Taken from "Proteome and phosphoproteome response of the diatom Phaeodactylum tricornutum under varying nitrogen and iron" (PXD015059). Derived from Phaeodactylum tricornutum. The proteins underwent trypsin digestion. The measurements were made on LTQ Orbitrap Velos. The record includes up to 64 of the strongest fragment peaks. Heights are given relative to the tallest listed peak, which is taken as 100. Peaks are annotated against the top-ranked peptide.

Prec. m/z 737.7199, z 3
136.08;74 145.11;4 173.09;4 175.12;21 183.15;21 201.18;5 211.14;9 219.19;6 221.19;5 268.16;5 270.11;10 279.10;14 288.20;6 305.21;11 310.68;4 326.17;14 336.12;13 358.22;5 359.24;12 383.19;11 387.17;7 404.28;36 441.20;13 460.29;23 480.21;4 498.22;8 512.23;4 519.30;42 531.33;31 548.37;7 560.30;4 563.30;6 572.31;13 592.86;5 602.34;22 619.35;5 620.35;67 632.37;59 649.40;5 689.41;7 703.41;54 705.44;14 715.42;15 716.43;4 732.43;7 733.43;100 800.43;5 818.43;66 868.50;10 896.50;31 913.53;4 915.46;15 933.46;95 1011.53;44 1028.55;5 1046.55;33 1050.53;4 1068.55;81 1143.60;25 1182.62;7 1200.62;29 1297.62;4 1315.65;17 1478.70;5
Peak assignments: 175.12 y1 +R; 288.20 y2 +I; 359.24 y3 +A; 460.29 y4 +T; 531.33 y5 +A; 632.37 y6 +T; 703.41 y7 +A; 818.43 y8 +D; 933.46 y9 +D; 1046.55 y10 +L; 1143.60 y11 +P; 572.31 y11^2+; 1200.62 y12 +G; 1315.65 y13 +D; 1478.70 y14 +Y; 404.28 b1 +[iTRAQ8plex]-V; 519.30 b2 +D; 620.35 b3 +T; 733.43 b4 +L; 896.50 b5 +Y; 1011.53 b6 +D; 1068.55 b7 +G; 800.43 y8-H2O; 915.46 y9-H2O; 1028.55 y10-H2O; 563.30 y11-H2O^2+; 1182.62 y12-H2O; 1297.62 y13-H2O; 602.34 b3-H2O; 715.42 b4-H2O; 1050.53 b7-H2O; 705.44 a4; 868.50 a5; 173.09 int(AT); 183.15 int(PL-CO); 211.14 int(PL); 268.16 int(GPL); 270.11 int(DGP); 279.10 int(YD); 326.17 int(PLD); 336.12 int(YDG); 383.19 int(DGPL); 441.20 int(PLDD); 512.23 int(PLDDA); 136.08 imm Y
Proposed peptide: [iTRAQ8plex]-VDTLYDGPLDDATATAIR, 99%
Chemical formula: C89[13C]7H155N24[15N]O34 | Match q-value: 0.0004 | Taxon: Phaeodactylum tricornutum